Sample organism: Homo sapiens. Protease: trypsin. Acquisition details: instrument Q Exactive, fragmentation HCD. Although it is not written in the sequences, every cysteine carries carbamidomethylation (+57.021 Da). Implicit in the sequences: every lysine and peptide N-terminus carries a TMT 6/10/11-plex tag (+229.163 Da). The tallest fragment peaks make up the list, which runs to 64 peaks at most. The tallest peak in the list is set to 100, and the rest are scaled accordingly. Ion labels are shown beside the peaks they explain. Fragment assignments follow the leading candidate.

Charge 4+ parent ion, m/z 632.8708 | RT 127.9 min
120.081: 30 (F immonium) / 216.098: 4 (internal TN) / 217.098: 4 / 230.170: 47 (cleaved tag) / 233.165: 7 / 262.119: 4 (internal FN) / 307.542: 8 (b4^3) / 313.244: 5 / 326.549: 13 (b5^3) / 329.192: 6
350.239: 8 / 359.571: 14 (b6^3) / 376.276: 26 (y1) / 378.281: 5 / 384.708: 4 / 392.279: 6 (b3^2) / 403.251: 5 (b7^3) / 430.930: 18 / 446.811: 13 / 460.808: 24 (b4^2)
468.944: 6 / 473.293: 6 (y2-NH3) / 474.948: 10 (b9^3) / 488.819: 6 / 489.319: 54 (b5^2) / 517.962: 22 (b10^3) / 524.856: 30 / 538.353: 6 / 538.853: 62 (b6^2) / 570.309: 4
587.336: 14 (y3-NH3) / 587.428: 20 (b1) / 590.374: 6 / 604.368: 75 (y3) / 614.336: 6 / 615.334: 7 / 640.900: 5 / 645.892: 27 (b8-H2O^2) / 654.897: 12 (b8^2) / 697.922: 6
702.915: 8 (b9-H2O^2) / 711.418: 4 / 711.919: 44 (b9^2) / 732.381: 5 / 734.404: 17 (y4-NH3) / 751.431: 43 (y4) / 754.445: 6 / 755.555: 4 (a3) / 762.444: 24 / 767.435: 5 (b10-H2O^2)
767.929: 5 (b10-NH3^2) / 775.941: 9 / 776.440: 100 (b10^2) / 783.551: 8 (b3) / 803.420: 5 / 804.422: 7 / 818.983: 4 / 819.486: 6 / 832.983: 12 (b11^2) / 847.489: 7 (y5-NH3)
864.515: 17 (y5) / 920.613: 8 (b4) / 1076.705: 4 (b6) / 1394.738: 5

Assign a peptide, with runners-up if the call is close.
- KPVHGVMTNEIIFNNK	firm, 99%

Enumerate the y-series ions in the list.
y1, y3, y4 and y5.

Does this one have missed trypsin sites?
No missed sites.